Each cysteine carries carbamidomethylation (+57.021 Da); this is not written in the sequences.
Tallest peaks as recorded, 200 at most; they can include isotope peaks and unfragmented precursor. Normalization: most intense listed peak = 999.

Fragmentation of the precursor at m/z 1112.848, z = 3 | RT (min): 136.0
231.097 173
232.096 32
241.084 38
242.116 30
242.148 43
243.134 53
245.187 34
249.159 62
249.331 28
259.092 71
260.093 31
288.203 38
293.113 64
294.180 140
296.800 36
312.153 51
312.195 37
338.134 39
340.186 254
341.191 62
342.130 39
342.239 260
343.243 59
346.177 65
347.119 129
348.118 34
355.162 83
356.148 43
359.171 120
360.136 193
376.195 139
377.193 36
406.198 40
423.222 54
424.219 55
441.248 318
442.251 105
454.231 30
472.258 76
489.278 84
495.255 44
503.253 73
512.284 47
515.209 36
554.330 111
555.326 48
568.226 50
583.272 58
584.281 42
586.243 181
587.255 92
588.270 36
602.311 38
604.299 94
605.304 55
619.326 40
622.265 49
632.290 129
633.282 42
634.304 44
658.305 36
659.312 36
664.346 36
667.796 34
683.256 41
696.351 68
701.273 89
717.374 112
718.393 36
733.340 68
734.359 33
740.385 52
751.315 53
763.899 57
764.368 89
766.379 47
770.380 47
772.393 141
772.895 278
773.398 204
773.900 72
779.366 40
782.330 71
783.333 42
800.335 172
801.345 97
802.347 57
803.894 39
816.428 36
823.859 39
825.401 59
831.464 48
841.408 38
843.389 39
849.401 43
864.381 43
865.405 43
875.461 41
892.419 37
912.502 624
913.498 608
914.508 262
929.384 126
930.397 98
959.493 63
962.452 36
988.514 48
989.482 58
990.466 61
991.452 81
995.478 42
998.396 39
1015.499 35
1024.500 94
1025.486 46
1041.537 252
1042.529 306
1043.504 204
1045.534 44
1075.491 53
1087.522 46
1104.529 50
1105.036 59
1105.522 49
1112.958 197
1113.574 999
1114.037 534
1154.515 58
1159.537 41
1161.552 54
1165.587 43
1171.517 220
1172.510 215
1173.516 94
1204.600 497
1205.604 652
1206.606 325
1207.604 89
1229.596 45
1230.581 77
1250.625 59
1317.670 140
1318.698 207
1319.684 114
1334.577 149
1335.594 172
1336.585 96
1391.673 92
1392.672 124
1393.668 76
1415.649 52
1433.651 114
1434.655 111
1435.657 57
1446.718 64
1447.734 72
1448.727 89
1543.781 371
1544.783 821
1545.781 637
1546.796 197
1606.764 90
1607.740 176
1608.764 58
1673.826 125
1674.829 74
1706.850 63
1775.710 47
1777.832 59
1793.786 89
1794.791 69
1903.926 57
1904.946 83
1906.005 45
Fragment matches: no assignments
Peptide: no confident match

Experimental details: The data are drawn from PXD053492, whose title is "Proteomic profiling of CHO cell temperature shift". Sample species: Cricetulus griseus. Sample details: strain: CHO-K1 (monoclonal antibody producing); material: cells; medium: SFM-II; treatment: temperature shift to 31 °C. Digestion of the proteins employed trypsin. Which instrument and fragmentation? Orbitrap Eclipse and HCD.